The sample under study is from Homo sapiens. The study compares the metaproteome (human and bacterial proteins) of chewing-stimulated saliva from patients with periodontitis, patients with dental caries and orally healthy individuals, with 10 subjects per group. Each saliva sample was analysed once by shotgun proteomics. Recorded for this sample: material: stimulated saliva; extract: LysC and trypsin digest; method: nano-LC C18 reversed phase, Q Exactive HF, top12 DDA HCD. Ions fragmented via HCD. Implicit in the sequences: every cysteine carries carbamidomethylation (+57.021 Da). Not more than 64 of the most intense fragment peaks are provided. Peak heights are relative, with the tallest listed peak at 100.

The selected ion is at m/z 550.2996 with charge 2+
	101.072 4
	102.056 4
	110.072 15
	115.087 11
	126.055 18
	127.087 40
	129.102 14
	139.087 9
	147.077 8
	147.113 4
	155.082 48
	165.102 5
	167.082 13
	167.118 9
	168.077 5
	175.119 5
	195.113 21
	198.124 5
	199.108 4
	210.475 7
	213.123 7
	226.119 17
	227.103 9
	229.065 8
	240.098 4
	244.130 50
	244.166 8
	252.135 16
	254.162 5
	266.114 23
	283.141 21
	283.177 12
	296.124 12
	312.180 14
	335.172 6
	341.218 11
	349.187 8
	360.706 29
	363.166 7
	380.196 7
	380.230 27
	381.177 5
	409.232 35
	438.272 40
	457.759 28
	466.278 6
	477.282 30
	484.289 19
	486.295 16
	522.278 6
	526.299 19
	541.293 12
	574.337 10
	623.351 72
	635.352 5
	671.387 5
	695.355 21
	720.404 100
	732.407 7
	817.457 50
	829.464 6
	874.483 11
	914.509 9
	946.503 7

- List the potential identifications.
  PQGPPPPGKPQ
Chance of being right: 95%

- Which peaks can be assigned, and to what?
  101.07 = imm Q; 127.09 = int GP-CO; 147.08 = y1; 155.08 = int GP; 167.12 = int PP-CO; 195.11 = int PP; 198.12 = a2; 226.12 = b2; 227.10 = y2-NH3; 244.13 = y2; 252.14 = int GPP; 266.11 = b3-NH3; 283.14 = b3; 283.18 = int PGK; 312.18 = y6²⁺; 349.19 = int GPPP; 360.71 = y7²⁺; 363.17 = b4-NH3; 380.20 = b4; 380.23 = int PPGK; 409.23 = y8²⁺; 477.28 = int PPPGK; 526.30 = y5; 541.29 = prec-H2O²⁺; 574.34 = int PPPPGK; 623.35 = y6; 720.40 = y7; 817.46 = y8; 874.48 = y9

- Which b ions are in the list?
  b2, b3 and b4.

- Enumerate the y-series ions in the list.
  y1, y2, y5, y6, y7, y8 and y9.

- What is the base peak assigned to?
  m/z 720.404: y7, the last 7 residues (PPPGKPQ), charge 1+.